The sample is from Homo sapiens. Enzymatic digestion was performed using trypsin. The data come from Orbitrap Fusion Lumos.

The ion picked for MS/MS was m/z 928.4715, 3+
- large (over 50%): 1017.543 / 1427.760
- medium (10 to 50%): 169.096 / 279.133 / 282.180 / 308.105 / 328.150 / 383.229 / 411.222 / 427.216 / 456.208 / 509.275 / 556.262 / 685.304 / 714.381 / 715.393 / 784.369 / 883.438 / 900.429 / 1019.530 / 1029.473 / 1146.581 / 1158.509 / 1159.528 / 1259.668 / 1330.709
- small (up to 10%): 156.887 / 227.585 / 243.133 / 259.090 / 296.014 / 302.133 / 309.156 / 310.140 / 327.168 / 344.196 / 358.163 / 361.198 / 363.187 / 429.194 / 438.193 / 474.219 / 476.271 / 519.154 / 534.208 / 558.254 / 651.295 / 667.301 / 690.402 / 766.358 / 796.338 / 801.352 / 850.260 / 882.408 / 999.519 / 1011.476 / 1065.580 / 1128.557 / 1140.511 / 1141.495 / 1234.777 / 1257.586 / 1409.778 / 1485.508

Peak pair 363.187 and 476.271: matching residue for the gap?
The spacing comes out at 113.084. That corresponds to leucine or isoleucine (L/I), residue mass 113.084.

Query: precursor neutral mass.
Mass (neutral) 2782.393 Da, computed as (m/z − 1.00728) × 3.

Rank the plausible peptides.
AATTEPTEVEEVVPALEPTETLLSEK (near certain, 99%)

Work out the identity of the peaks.
y_3: 363.19
y_4: 476.27
y_6: 690.40
y_9: 1017.54
y_9(2+): 509.28
y_10: 1146.58
y_11: 1259.67
y_12: 1330.71
y_13: 1427.76
y_13(2+): 714.38
b_5: 474.22
b_8: 801.35
b_9: 900.43
b_10: 1029.47
b_11: 1158.51
b_12: 1257.59
b_4-H2O: 327.17
b_5-H2O: 456.21
b_9-H2O: 882.41
b_11-H2O: 1140.51
internal PA: 169.10
internal LE: 243.13
internal EE: 259.09
internal PAL: 282.18
internal TEP-H2O: 310.14
internal TEP: 328.15
internal EVE: 358.16
internal PALE: 411.22
internal PTEV: 427.22
internal TTEP: 429.19
internal PTEVE: 556.26
internal PTEVEE: 685.30

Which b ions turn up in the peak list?
b5, b8, b9, b10, b11 and b12.

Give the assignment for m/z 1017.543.
What appears at m/z 1017.543 is y_9, namely the last 9 residues (PTETLLSEK), charge 1+.